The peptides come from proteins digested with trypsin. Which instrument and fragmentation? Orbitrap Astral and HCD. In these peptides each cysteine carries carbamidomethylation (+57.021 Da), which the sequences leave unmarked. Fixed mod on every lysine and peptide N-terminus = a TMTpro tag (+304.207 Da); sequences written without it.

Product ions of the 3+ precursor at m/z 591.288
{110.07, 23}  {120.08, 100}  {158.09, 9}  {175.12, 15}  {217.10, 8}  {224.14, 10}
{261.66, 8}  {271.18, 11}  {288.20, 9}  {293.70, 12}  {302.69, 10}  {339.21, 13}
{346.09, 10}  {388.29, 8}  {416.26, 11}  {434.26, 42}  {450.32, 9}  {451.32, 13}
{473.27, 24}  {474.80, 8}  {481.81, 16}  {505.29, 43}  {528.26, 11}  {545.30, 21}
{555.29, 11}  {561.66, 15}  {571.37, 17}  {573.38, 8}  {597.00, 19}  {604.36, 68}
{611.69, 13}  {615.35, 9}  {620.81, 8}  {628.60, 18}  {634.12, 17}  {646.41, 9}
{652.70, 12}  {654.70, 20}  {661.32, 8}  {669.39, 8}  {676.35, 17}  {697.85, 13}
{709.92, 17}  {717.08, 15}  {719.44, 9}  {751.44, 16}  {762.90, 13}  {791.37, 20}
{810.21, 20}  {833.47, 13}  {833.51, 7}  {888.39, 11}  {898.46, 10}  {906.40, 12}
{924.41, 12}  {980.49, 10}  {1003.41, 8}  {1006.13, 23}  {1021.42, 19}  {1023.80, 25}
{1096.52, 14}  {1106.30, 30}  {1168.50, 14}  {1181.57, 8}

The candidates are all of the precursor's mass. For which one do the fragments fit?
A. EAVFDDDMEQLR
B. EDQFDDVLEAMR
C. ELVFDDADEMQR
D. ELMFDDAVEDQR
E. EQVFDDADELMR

A, sequence EAVFDDDMEQLR.

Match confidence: confident
Matched peaks: imm(F) 120.08, y1-NH3 158.09, y1 175.12, y2-NH3 271.18, y2 288.20, y3 416.26, b1 434.26, b2 505.29, y4 545.30, b3 604.36, y5 676.35, b4 751.44, y6 791.37, y7-H2O 888.39, y7 906.40, y8-H2O 1003.41, y8 1021.42, b7 1096.52, y9 1168.50